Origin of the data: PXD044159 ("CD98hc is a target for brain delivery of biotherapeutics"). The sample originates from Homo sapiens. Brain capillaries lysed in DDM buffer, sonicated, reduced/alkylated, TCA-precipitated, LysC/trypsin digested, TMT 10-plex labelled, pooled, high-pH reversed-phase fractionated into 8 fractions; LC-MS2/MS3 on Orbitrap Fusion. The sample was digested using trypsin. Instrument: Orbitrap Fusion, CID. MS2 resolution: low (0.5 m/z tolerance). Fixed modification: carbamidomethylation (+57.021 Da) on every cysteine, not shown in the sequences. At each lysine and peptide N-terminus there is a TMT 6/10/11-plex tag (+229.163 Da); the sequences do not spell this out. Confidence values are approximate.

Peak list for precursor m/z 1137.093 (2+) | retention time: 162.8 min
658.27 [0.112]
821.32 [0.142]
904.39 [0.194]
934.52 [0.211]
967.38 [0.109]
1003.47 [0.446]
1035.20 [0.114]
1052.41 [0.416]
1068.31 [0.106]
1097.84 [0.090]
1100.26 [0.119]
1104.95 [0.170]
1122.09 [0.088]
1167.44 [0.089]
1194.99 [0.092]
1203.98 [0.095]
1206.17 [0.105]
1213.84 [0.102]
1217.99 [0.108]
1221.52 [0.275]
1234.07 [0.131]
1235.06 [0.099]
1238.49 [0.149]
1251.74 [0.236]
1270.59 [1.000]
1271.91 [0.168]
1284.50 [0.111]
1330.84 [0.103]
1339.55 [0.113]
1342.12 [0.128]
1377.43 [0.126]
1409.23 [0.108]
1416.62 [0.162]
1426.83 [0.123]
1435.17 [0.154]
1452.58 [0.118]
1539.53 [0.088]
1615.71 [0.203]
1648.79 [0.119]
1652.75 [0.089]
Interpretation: DSIIYLTADSPNVMTTFR, 90%
Modifications: only the fixed ones
Formula: C98[13C]4H162N23[15N]O32S
Calculated monoisotopic mass: 2272.1612 Da
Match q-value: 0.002
Protein match: tRNA methyltransferase 10 homolog C (TRMT10C, Q7L0Y3)
Organism: Homo sapiens
Observed mass: 2272.171 Da
Ions assigned:
  658.27 b4
  821.32 b5
  934.52 b6
  1052.41 y9
  1167.44 y10
  1221.52 b9
  1238.49 y11
  1339.55 y12
  1452.58 y13
  1615.71 y14